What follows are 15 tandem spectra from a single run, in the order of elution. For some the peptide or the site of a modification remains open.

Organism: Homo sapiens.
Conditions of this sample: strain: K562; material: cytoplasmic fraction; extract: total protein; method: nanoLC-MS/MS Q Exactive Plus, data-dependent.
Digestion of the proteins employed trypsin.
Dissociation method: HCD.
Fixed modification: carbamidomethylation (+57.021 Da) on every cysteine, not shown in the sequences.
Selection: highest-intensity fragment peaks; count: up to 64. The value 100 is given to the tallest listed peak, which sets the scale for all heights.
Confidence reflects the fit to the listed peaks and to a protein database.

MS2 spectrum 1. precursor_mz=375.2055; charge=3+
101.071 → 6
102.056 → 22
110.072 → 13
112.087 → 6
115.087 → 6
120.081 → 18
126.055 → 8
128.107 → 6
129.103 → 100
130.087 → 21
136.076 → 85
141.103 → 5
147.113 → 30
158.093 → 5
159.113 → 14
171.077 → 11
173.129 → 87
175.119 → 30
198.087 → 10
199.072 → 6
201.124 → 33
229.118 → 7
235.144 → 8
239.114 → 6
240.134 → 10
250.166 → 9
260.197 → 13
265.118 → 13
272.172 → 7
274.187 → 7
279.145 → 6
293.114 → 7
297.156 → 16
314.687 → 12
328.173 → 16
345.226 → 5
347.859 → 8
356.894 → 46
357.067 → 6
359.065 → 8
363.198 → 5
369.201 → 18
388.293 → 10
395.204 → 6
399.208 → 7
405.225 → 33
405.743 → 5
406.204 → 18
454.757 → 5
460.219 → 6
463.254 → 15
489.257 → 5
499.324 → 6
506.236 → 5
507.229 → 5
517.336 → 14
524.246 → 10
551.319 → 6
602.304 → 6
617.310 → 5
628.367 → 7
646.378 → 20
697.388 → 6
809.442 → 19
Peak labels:
147.113 y1
260.197 y2
388.293 y3
517.336 y4
646.378 y5
809.442 y6
405.225 y6^2+
454.757 y7^2+
489.257 b8^2+
129.103 y1-H2O
130.087 y1-NH3
499.324 y4-H2O
250.166 y4-H2O^2+
628.367 y5-H2O
314.687 y5-H2O^2+
198.087 b2-H2O
199.072 b2-NH3
297.156 b3-H2O
460.219 b4-H2O
101.071 a1
369.201 parent-H2O^3+
102.056 E immonium
136.076 Y immonium
ID: QSVYEEKLK, probability 0.99
Bonds covered: 7 of 8 | Precursor neutral mass: 1122.595 Da

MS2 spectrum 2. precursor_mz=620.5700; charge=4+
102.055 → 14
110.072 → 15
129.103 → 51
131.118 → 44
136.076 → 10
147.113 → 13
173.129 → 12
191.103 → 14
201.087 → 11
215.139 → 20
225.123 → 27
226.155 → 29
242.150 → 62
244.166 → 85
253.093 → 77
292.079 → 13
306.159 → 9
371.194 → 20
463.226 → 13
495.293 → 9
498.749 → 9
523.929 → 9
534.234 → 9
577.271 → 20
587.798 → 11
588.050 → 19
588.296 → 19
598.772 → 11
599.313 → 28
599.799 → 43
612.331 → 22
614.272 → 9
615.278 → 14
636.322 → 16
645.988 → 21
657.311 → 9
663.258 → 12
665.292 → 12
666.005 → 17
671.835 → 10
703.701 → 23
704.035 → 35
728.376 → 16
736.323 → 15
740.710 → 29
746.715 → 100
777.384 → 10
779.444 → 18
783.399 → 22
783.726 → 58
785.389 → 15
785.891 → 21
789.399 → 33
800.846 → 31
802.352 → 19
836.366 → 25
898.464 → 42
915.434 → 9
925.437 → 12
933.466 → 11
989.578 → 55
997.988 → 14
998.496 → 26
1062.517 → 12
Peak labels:
147.113 y1
244.166 y2
925.437 y8
463.226 y8^2+
671.835 y12^2+
728.376 y13^2+
785.891 y14^2+
898.464 y16^2+
599.313 y16^3+
998.496 y18^2+
666.005 y18^3+
703.701 y19^3+
746.715 y20^3+
789.399 y21^3+
242.150 b2
371.194 b3
129.103 y1-H2O
226.155 y2-H2O
777.384 y14-NH3^2+
225.123 b2-NH3
102.055 E immonium
110.072 H immonium
704.035 y19^3+ isotope
ID: IQEIAEPKDLSTKTHQESAEPK, probability 0.99
Bonds covered: 11 of 21 | Precursor neutral mass: 2478.251 Da
Apparently also in the isolation window: MCKQDPSVLHTEEMR, charge 3, m/z 620.95; its peaks: b2 292.079, y2 306.159, b5 663.258, y5 665.292, y6 802.352, y7 915.434

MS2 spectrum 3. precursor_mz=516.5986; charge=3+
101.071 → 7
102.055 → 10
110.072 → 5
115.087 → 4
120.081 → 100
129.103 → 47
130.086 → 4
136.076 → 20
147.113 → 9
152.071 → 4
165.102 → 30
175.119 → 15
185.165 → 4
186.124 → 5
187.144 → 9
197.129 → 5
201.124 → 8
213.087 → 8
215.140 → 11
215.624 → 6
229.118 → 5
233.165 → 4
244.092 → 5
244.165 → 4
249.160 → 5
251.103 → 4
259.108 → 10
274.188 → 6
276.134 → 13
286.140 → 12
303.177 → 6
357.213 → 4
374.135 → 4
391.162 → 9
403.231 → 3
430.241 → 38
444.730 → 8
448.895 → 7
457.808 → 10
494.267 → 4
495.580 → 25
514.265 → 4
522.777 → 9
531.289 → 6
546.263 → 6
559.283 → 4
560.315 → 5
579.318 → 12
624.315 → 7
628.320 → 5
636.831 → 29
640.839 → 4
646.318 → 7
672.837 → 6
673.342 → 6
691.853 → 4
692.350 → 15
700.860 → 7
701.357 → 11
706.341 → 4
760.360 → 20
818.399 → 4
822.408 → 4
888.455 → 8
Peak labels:
175.119 y1
430.241 y4
215.624 y4^2+
559.283 y5
646.318 y6
760.360 y7
888.455 y8
444.730 y8^2+
494.267 y9^2+
522.777 y10^2+
579.318 y11^2+
636.831 y12^2+
700.860 y13^2+
276.134 b2
391.162 b3
514.265 y10-NH3^2+
628.320 y12-NH3^2+
691.853 y13-H2O^2+
692.350 y13-NH3^2+
259.108 b2-NH3
374.135 b3-NH3
201.124 int DL-CO
229.118 int DL
244.092 int QD
286.140 int DLG
101.071 Q immonium
102.055 E immonium
120.081 F immonium
701.357 y13^2+ isotope
ID: FQDLGVKNSEPSAR, probability 0.99
Bonds covered: 11 of 13 | Precursor neutral mass: 1546.774 Da

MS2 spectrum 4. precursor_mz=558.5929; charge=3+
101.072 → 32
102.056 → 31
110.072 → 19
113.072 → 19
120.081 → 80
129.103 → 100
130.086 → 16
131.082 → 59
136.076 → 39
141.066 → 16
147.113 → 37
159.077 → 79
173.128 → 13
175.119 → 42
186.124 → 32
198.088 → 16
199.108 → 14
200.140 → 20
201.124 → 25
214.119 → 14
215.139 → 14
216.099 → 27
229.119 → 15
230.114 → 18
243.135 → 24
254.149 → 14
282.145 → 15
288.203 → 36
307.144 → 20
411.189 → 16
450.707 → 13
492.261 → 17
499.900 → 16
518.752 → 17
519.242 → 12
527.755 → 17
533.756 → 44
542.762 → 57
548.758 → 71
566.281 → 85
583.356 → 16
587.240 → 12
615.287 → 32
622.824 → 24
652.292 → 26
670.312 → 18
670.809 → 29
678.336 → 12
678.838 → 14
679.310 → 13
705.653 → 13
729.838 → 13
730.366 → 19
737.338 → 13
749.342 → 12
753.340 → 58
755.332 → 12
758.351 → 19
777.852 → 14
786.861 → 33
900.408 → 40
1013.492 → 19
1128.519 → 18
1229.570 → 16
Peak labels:
147.113 y1
307.144 y2
492.261 y4
652.292 y5
753.340 y6
900.408 y7
450.707 y7^2+
1013.492 y8
1128.519 y9
1229.570 y10
615.287 y10^2+
679.310 y11^2+
729.838 y12^2+
758.351 y13^2+
786.861 y14^2+
159.077 b2
216.099 b3
129.103 y1-H2O
130.086 y1-NH3
670.312 y11-H2O^2+
670.809 y11-NH3^2+
749.342 y13-H2O^2+
777.852 y14-H2O^2+
141.066 b2-H2O
198.088 b3-H2O
755.332 b14-H2O^2+
131.082 a2
186.124 int GK
201.124 int DL-CO
229.119 int DL
230.114 int TQ
101.072 Q immonium
120.081 F immonium
ID: TGGTQTDLFTCGKCK, probability 0.99
Bonds covered: 13 of 14 | Precursor neutral mass: 1672.757 Da

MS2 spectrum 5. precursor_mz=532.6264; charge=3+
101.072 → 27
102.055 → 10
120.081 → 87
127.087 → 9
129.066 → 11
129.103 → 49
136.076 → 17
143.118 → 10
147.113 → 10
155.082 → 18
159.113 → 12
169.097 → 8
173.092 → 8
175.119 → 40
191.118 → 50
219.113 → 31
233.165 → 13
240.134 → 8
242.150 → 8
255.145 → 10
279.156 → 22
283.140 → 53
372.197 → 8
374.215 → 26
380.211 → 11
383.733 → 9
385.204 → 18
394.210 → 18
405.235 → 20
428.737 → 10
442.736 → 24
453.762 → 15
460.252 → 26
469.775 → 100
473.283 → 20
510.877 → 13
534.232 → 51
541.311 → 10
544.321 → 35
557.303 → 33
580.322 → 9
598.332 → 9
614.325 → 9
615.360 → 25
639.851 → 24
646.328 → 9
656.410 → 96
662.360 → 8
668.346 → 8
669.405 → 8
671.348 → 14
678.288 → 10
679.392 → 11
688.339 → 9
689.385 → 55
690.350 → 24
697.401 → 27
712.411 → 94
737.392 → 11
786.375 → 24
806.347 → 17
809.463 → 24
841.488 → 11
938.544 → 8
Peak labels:
175.119 y1
374.215 y3
473.283 y4
544.321 y5
615.360 y6
712.411 y7
809.463 y8
405.235 y8^2+
453.762 y9^2+
639.851 y12^2+
689.385 y13^2+
219.113 b2
394.210 b7^2+
442.736 b8^2+
598.332 y6-NH3
385.204 b7-H2O^2+
191.118 a2
169.097 int PA
240.134 int PAA
242.150 int AAV
101.072 Q immonium
120.081 F immonium
ID: AFVDRTPPPAAVAQR, probability 0.99
Bonds covered: 10 of 14 | Precursor neutral mass: 1594.857 Da

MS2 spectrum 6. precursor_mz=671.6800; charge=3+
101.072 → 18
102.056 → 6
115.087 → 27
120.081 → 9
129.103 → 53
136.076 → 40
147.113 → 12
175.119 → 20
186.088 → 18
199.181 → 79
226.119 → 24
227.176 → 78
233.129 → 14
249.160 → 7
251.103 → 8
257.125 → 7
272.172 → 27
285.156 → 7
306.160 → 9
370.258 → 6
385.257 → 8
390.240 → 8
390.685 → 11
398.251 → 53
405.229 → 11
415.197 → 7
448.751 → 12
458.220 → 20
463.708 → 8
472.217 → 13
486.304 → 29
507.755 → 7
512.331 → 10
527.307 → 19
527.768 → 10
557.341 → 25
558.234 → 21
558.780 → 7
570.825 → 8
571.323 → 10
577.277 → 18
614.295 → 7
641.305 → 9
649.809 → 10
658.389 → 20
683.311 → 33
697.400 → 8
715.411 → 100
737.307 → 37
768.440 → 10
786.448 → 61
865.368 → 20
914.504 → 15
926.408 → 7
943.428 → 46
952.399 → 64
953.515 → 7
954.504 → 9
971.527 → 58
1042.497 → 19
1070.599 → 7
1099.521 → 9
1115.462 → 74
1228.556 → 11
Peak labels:
175.119 y1
272.172 y2
385.257 y3
486.304 y4
557.341 y5
658.389 y6
715.411 y7
786.448 y8
914.504 y9
971.527 y10
1070.599 y11
415.197 b4
472.217 b5
683.311 b8
390.685 b9^2+
943.428 b10
1042.497 b11
1099.521 b12
614.295 b13^2+
649.809 b14^2+
697.400 y7-H2O
768.440 y8-H2O
448.751 y9-H2O^2+
953.515 y10-H2O
954.504 y10-NH3
226.119 b2-NH3
926.408 b10-NH3
463.708 b10-NH3^2+
186.088 int GQ
257.125 int GQA
285.156 int VGQ
101.072 Q immonium
136.076 Y immonium
ID: KNGN(+0.98)GGPGPYVGQAGTATLPR, probability 0.75 / KN(+0.98)GNGGPGPYVGQAGTATLPR, probability 0.25
The doubt is over which residue is modified.
Precursor neutral mass: 2012.018 Da

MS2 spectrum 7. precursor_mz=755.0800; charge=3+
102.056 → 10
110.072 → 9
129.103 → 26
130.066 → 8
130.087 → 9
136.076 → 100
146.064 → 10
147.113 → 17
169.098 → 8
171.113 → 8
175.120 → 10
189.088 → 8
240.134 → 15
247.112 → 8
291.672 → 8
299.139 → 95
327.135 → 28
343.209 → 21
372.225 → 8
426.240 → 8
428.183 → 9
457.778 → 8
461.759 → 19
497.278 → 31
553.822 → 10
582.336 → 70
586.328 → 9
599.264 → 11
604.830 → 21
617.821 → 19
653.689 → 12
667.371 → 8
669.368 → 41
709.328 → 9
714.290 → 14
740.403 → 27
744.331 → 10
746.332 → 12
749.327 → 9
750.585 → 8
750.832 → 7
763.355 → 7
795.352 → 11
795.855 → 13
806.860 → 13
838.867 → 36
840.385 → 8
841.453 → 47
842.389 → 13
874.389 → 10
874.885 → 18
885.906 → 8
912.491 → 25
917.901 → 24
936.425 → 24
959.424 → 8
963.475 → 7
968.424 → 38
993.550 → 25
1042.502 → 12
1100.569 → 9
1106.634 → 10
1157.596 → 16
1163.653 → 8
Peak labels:
175.120 y1
343.209 y3
582.336 y6
291.672 y6^2+
669.368 y7
740.403 y8
841.453 y9
912.491 y10
1100.569 y12
1157.596 y13
497.278 b5
426.240 b9^2+
461.759 b10^2+
993.550 b11
1106.634 b12
553.822 b12^2+
1163.653 b13
667.371 b15-H2O^2+
240.134 int PAA
ID: ATRAPVASPAALGSTATASPAAPAR, probability 0.99
Bonds covered: 13 of 24 | Precursor neutral mass: 2262.218 Da

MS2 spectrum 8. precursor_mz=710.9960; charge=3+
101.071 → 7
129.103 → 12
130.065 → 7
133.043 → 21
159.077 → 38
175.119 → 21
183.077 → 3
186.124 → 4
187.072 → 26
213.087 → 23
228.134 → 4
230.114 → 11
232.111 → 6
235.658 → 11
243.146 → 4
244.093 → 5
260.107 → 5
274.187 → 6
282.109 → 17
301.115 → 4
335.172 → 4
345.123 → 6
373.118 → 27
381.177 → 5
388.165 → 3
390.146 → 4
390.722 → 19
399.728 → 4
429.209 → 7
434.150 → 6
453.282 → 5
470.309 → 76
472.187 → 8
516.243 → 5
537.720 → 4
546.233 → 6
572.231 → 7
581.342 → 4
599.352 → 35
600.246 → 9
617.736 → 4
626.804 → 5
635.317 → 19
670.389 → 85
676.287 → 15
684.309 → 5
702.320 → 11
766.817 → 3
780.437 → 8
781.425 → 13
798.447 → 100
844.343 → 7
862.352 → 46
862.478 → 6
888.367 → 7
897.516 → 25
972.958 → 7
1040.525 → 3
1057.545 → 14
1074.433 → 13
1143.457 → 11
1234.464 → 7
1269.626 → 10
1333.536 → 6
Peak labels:
175.119 y1
274.187 y2
470.309 y4
235.658 y4^2+
599.352 y5
670.389 y6
798.447 y7
399.728 y7^2+
897.516 y8
1057.545 y9
1269.626 y11
635.317 y11^2+
972.958 y17^2+
187.072 b2
244.093 b3
301.115 b4
429.209 b5
516.243 b6
702.320 b7
862.352 b8
1074.433 b10
537.720 b10^2+
1234.464 b11
617.736 b11^2+
1333.536 b12
766.817 b14^2+
453.282 y4-NH3
581.342 y5-H2O
780.437 y7-H2O
781.425 y7-NH3
390.722 y7-H2O^2+
1040.525 y9-NH3
626.804 y11-NH3^2+
684.309 b7-H2O
844.343 b8-H2O
159.077 a2
186.124 int GK
213.087 int PD
228.134 int VQ
232.111 int CV-CO
243.146 int GGK
260.107 int CV
373.118 int CPD
388.165 int CVQ
434.150 int SWC
472.187 int PDCV
600.246 int PDCVQ
101.071 Q immonium
133.043 C(cam) immonium
ID: DAGGKSWCPDCVQAEPVVR, probability 0.99
Bonds covered: 15 of 18 | Precursor neutral mass: 2129.966 Da

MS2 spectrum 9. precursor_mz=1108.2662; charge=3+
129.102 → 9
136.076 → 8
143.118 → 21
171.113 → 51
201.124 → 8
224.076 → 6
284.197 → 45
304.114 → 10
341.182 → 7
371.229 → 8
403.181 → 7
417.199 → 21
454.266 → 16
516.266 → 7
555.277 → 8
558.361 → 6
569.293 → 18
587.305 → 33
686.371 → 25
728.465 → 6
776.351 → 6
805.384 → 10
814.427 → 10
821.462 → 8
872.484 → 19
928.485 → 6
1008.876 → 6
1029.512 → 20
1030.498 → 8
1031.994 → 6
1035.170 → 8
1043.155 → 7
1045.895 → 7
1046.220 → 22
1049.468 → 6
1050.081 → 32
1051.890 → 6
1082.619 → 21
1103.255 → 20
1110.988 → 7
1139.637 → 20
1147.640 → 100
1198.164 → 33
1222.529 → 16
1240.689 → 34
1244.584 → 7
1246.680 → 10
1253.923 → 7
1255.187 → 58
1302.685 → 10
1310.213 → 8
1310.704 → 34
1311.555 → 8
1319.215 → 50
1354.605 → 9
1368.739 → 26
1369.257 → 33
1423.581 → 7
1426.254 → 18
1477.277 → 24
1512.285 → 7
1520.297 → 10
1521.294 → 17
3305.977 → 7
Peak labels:
558.361 y5
728.465 y7
1082.619 y11
1139.637 y12
1240.689 y13
821.462 y17^2+
1147.640 y23^2+
1198.164 y24^2+
1255.187 y25^2+
1319.215 y26^2+
1368.739 y27^2+
1426.254 y28^2+
1520.297 y30^2+
171.113 b2
284.197 b3
371.229 b4
587.305 b6
686.371 b7
814.427 b8
1029.512 b10
129.102 y1-H2O
201.124 y2-NH3
1246.680 y25-NH3^2+
1310.213 y26-H2O^2+
1310.704 y26-NH3^2+
454.266 b5-H2O
569.293 b6-H2O
143.118 a2
304.114 int STD
403.181 int STDV
417.199 int LSTD
ID: AVLSTDVQNTPVNLQTSSKVTGPGAEAVQIVAK, probability 0.90
Bonds covered: 15 of 32 | Precursor neutral mass: 3321.777 Da

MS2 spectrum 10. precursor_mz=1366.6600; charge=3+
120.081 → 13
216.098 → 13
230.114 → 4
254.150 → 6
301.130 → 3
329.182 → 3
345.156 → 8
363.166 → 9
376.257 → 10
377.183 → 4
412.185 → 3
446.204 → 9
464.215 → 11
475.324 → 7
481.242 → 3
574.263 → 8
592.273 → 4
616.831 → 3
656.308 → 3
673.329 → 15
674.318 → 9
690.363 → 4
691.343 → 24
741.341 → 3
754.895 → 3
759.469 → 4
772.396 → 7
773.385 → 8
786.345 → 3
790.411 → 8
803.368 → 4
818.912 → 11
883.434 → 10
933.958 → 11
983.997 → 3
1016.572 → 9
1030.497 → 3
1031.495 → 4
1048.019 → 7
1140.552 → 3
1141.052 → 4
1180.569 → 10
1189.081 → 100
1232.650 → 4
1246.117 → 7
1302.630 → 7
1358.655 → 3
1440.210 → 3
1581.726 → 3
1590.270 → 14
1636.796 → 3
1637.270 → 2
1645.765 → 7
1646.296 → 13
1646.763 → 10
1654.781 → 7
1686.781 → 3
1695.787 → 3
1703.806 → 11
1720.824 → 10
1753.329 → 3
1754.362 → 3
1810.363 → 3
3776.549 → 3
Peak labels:
376.257 y3
475.324 y4
759.469 y7
1016.572 y9
1232.650 y11
616.831 y11^2+
690.363 y12^2+
818.912 y14^2+
883.434 y15^2+
933.958 y16^2+
1140.552 y20^2+
1189.081 y21^2+
1302.630 y23^2+
1440.210 y25^2+
1590.270 y28^2+
1703.806 y30^2+
216.098 b2
363.166 b3
464.215 b4
592.273 b5
691.343 b6
790.411 b7
1720.824 b15
1180.569 y21-NH3^2+
1645.765 y29-NH3^2+
345.156 b3-H2O
446.204 b4-H2O
574.263 b5-H2O
673.329 b6-H2O
674.318 b6-NH3
772.396 b7-H2O
773.385 b7-NH3
230.114 int TQ
329.182 int TQV
377.183 int FTQ
412.185 int PGEQ
120.081 F immonium
1141.052 y20^2+ isotope
ID: NTFTQVVQGNEFQNIPGEQVTEEQFTDEQGNIVTKK isolated at M+1, probability 0.45 / NTFTQVVQ(+0.98)GNEFQNIPGEQVTEEQFTDEQGNIVTKK, probability 0.40
Precursor neutral mass: 4096.958 Da (M+1 peak)

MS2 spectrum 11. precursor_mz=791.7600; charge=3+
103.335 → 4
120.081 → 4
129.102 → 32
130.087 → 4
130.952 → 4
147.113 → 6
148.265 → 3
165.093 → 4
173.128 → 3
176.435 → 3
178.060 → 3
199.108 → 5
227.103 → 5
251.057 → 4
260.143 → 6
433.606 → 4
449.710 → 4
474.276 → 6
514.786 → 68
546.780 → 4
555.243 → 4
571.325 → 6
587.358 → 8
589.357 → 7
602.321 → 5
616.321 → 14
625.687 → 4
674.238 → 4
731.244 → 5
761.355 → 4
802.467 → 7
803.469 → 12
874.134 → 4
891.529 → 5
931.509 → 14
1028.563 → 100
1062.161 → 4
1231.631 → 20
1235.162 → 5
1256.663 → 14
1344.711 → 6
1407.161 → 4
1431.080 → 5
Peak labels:
147.113 y1
589.357 y5
802.467 y7
931.509 y8
1028.563 y9
514.786 y9^2+
571.325 y10^2+
1256.663 y11
260.143 b2
474.276 b4
587.358 b5
1231.631 b11
616.321 b11^2+
1344.711 b12
129.102 y1-H2O
130.087 y1-NH3
199.108 int PE-CO
227.103 int PE
555.243 int PENVD
803.469 y7 isotope
ID: MKTILSNQTVDIPENVDITLK isolated at M+1, probability 0.90
Bonds covered: 10 of 20 | Precursor neutral mass: 2372.258 Da (M+1 peak)

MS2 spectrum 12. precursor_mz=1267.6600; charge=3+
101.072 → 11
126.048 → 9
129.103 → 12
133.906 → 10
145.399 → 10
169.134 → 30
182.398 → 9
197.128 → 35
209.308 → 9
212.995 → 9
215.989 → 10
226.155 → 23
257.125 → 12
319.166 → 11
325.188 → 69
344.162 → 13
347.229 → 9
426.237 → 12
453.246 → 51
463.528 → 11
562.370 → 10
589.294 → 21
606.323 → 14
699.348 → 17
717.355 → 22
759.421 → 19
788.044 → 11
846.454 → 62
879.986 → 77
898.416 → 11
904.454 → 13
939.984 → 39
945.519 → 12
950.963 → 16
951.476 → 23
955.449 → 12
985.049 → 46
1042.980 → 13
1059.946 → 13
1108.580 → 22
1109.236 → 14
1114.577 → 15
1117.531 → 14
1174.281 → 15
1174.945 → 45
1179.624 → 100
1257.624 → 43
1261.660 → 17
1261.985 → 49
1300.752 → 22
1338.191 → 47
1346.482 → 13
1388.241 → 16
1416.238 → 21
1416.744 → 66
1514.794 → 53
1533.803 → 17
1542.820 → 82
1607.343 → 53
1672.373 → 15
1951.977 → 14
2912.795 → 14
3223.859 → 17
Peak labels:
347.229 y3
759.421 y7
846.454 y8
945.519 y9
1533.803 y15
879.986 y17^2+
985.049 y19^2+
1338.191 y26^2+
1416.238 y28^2+
1542.820 y31^2+
1179.624 y35^3+
589.294 b5
717.355 b6
129.103 y1-H2O
344.162 b3-H2O
699.348 b6-H2O
1108.580 b11-H2O
1261.660 parent-H2O^3+
1261.985 parent-NH3^3+
325.188 int PVQ
453.246 int PVQQ
101.072 Q immonium
1416.744 y28^2+ isotope
ID: YTPVQQGPVGVNVTYGGDPIPKSPFSVAVSPSLDLSK, probability 0.90
Bonds covered: 12 of 36 | Precursor neutral mass: 3799.958 Da

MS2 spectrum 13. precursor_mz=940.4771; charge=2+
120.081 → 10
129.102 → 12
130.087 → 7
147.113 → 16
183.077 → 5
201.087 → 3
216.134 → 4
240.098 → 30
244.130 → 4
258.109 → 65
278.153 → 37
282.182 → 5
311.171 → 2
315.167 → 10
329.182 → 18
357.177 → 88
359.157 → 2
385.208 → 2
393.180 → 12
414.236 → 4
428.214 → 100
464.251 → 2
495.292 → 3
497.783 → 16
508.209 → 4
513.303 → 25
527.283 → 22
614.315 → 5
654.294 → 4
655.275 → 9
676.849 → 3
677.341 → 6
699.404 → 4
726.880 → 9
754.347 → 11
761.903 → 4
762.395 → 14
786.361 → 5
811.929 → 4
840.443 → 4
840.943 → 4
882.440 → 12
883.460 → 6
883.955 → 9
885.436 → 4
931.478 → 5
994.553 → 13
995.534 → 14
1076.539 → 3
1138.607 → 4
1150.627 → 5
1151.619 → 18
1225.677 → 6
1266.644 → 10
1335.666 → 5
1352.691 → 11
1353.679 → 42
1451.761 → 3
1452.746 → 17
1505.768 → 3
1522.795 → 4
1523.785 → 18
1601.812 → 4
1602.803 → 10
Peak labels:
147.113 y1
278.153 y2
393.180 y3
654.294 y5
994.553 y8
1150.627 y10
1352.691 y12
676.849 y12^2+
1451.761 y13
1522.795 y14
761.903 y14^2+
883.460 y17^2+
1602.803 b16
129.102 y1-H2O
130.087 y1-NH3
1335.666 y12-NH3
1505.768 y14-NH3
931.478 parent-H2O^2+
120.081 F immonium
883.955 y17^2+ isotope
ID: (+43.01)-ASGVAVSDGVIKVFNDMK, probability 0.90
Bonds covered: 10 of 17 | Precursor neutral mass: 1878.940 Da

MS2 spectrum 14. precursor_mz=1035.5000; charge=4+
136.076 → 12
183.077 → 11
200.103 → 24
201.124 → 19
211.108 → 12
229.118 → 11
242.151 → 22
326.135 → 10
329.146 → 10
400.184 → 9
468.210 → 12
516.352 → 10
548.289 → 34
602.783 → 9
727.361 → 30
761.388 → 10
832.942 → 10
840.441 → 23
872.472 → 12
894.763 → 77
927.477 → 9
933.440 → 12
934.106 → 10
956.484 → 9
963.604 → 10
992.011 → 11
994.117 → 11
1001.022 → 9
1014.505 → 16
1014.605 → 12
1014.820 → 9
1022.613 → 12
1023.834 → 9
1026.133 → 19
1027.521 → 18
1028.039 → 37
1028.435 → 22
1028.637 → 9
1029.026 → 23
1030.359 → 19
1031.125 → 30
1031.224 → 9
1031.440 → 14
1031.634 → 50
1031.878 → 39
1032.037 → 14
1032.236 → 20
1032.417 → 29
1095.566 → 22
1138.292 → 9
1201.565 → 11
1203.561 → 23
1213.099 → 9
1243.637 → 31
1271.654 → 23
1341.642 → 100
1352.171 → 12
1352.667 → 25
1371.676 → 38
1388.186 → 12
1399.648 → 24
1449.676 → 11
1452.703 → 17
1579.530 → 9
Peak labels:
516.352 y4
1201.565 y9
1371.676 y11
956.484 y17^2+
992.011 y18^2+
1027.521 y19^2+
1213.099 y23^2+
1341.642 y25^2+
894.763 y25^3+
242.151 b2
727.361 b6
840.441 b7
927.477 b8
1014.505 b9
468.210 b4-NH3
1095.566 b10-H2O
329.146 int AAEG
136.076 Y immonium
ID: QIQDLELSSVEVDPCGDAQAAAEGAVLGLYEYDDLKQK isolated at M+1, probability 0.90
Bonds covered: 13 of 37 | Precursor neutral mass: 4137.971 Da (M+1 peak)

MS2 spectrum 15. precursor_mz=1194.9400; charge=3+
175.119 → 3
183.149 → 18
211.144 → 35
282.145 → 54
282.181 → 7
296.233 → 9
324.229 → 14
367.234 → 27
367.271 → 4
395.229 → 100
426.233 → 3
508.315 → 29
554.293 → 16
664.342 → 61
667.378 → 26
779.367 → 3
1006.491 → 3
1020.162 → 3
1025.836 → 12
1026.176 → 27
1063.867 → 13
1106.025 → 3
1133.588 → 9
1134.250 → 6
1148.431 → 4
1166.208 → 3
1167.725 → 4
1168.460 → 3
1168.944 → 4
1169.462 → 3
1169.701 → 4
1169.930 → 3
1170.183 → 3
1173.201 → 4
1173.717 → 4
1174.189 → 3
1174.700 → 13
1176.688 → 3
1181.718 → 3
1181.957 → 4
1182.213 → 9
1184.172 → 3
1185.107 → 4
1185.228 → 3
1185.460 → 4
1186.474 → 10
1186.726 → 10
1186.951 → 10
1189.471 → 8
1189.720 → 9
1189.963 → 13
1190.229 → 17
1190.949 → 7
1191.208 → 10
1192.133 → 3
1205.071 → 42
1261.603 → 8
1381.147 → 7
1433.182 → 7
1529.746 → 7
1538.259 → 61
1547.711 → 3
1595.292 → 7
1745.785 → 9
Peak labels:
175.119 y1
664.342 y6
779.367 y7
1006.491 y9
1106.025 y19^2+
1205.071 y21^2+
1261.603 y22^2+
1433.182 y25^2+
1538.259 y27^2+
1133.588 y30^3+
282.145 b3
395.229 b4
508.315 b5
1529.746 y13-H2O
1381.147 y24-NH3^2+
367.234 a4
183.149 int PL-CO
211.144 int PL
282.181 int APL
324.229 int PLI
426.233 int PLSQ
554.293 int PLSQQ
667.378 int PLSQQI
ID: (+42.01)-AAPLIPLSQQIPTGNSLYESYYKQVDPAYTGR, probability 0.90
Bonds covered: 12 of 31 | Precursor neutral mass: 3581.798 Da